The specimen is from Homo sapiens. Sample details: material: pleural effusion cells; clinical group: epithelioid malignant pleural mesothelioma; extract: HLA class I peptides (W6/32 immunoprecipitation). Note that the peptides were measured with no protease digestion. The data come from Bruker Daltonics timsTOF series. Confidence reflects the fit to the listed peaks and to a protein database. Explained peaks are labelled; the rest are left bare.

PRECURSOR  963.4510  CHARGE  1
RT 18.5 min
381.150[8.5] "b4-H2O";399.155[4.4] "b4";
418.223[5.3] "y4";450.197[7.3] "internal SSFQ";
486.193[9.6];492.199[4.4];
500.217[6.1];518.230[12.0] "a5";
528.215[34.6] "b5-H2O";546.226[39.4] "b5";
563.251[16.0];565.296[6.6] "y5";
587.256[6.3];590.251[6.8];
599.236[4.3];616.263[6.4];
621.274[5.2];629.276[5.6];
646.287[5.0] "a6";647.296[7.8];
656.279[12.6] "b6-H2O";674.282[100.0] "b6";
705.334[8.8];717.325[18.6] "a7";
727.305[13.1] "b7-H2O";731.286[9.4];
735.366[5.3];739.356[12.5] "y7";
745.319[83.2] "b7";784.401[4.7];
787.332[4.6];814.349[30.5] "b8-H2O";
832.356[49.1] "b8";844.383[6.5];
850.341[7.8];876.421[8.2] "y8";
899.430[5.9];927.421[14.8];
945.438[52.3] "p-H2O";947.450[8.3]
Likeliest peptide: SHSSFQASL (very strong, 99%)
Cleavages seen: 7 of 8
Protein match: Transmembrane protein 214 (TMEM214, Q6NUQ4)
Residues: 503-511
Neutral mass: 962.444 Da